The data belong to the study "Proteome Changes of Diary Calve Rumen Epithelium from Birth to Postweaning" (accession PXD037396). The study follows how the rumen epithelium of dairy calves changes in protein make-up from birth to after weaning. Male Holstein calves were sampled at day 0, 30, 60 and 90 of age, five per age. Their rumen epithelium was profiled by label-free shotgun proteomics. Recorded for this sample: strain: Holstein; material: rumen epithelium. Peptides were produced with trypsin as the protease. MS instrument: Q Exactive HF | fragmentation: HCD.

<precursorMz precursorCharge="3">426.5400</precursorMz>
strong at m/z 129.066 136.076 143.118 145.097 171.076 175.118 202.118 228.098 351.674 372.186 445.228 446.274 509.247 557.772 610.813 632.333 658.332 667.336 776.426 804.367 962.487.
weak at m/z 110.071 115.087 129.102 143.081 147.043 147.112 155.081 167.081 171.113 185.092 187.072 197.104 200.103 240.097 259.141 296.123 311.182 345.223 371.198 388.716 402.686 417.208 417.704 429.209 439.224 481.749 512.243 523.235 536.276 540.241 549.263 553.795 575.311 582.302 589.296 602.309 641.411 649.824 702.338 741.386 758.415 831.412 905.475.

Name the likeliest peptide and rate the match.
YPGRPPSC(cam)TSR
ID confidence: secure, 99%

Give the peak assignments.
Imm-Y = 136.076, y1 = 175.118, int PGR = 311.182, y10^3+ = 372.186, y7^2+ = 402.686, y9^2+ = 509.247, y10-17^2+ = 549.263, y10^2+ = 557.772, y7 = 804.367